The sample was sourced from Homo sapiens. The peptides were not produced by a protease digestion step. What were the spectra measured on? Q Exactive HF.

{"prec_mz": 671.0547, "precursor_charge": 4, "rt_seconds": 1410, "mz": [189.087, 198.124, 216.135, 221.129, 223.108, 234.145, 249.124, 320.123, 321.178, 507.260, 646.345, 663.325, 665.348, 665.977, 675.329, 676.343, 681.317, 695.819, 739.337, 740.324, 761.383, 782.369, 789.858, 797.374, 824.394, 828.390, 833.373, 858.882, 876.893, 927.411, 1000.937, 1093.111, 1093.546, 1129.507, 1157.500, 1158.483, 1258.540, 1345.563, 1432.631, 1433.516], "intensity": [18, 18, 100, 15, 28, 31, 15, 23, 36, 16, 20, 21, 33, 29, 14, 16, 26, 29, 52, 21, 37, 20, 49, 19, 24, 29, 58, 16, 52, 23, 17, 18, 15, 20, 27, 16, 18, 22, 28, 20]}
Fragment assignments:
  234.15 y2 +KS
  321.18 y3 +S
  695.82 y12++
  739.34 y13++ +S
  789.86 y14++ +T
  833.37 y15++ +S
  876.89 y16++ +S
  927.41 y17++ +T
  1000.94 y18++ +F
  681.32 b6
  828.39 b7 +F
  216.14 y2-H2O
  320.12 b3-H2O
  189.09 int. TS
  221.13 int. FT-CO
  249.12 int. FT
  507.26 int. YSKQ
Best hit: SSYSKQFTSSTSYNRGDSTFESKS (prob. 90%)
Calculated monoisotopic mass: 2680.1889 Da
Cleavages seen: 9 of 23
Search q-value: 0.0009
Source protein: Fibrinogen alpha chain (FGA, P02671)
Residues: 577-600
Organism: Homo sapiens
Neutral mass: 2680.190 Da
Order not fixed by the main ion series: S1-Q6, Y13-E21, K23-S24